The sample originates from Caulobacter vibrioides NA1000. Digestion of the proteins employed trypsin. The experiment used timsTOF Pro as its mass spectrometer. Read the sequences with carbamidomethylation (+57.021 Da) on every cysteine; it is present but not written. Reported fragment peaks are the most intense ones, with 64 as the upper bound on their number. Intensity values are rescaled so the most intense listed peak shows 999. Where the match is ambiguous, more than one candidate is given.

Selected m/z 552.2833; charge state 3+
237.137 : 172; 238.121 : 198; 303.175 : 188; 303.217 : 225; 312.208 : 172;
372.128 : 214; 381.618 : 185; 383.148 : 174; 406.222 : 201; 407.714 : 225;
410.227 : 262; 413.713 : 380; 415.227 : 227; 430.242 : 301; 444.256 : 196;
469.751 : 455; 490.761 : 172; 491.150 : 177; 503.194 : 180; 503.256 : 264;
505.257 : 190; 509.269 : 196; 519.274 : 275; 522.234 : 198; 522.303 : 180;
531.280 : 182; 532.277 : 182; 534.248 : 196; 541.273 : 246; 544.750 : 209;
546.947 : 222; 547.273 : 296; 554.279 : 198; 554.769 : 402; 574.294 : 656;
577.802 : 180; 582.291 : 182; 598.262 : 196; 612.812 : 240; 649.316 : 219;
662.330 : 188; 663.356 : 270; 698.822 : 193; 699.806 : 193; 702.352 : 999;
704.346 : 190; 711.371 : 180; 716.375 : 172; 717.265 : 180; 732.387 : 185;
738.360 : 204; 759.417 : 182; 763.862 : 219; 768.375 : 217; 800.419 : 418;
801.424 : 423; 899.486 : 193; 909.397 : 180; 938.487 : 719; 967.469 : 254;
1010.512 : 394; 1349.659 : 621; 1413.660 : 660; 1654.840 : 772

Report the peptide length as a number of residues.
Number of residues: 15.

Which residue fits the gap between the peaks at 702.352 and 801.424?
Subtraction gives 99.072, which matches the residue mass of valine (V) (99.068).

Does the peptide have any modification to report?
Yes. Modification entry: oxidation on M5.

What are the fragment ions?
303.175 = y2; 503.256 = y4; 574.294 = y5; 702.352 = y6; 801.424 = y7; 938.487 = y8; 469.751 = y8++; 505.257 = y9++; 1413.660 = y13; 763.862 = y14++; 541.273 = b10++; 1349.659 = y13-CH4SO; 698.822 = y13-NH3++; 532.277 = b10-H2O++; 1654.840 = p

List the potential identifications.
KLGEM[+15.9949]AAHVQAAEQR (99%)

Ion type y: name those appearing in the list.
y2, y4, y5, y6, y7, y8, y9, y13 and y14.

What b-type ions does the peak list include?
b10.

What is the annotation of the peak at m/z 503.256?
At m/z 503.256: y4, corresponding to the last 4 residues (AEQR), charge 1+.

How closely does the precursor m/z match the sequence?
Taking 552.2825 as the calculated m/z, the error equals +1.4 ppm.